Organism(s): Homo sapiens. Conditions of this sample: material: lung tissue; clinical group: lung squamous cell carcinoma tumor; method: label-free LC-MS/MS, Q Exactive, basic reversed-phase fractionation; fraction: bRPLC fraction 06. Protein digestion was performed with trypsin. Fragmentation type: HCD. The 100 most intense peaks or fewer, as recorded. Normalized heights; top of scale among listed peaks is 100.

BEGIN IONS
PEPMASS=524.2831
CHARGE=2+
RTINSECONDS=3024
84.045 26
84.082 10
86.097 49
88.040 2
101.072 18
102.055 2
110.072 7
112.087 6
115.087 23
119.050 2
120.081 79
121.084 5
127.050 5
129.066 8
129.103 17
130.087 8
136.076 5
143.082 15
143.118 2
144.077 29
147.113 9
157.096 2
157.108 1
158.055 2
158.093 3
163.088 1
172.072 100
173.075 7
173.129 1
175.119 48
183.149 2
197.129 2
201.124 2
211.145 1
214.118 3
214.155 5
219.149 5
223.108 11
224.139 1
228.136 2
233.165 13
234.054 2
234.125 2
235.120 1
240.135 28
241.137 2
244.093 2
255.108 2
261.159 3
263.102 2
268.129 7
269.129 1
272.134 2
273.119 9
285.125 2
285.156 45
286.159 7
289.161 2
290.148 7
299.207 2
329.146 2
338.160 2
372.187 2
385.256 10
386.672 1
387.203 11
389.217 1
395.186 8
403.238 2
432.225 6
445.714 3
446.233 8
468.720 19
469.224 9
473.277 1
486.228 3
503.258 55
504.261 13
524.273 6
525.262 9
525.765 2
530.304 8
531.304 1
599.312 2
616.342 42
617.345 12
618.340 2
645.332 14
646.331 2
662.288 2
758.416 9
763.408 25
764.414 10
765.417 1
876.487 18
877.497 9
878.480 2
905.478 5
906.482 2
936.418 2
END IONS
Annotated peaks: 175.12: y1 +R | 290.15: y2 +D | 389.22: y3 +V | 446.23: y4 +G | 503.26: y5 +G | 616.34: y6 +L | 763.41: y7 +F | 876.49: y8 +L | 172.07: b1 +[Carbamyl]-Q | 285.16: b2 +L | 432.23: b3 +F | 758.42: b7 | 157.11: y1-H2O | 158.09: y1-NH3 | 272.13: y2-H2O | 273.12: y2-NH3 | 372.19: y3-NH3 | 486.23: y5-NH3 | 599.31: y6-NH3 | 268.13: b2-NH3 | 144.08: a1 | 129.10: internal-GV-CO | 157.10: internal-GV | 214.12: internal-GGV | 228.14: internal-LGG | 233.17: internal-LF-CO | 261.16: internal-LF | 329.15: internal-GGVD | 84.05: immonium Q-NH3 | 86.10: immonium L/I | 88.04: immonium D | 101.07: immonium Q | 112.09: immonium R-NH3 | 120.08: immonium F | 121.08: immonium F isotope | 173.08: b1 isotope | 269.13: b2-NH3 isotope | 286.16: b2 isotope | 504.26: y5 isotope | 617.35: y6 isotope | 764.41: y7 isotope | 765.42: y7 2nd isotope | 877.50: y8 isotope
Peptide matches:
- [Carbamyl]-QLFLGGVDR | firm
Modifications: carbamylation on the N-terminus
Matched intensity: 70%
Protein: ADP/ATP translocase 1 (SLC25A4, P12235)
Protein's organism: Homo sapiens
Measured neutral mass: 1046.552 Da
Residues the ladder does not order: none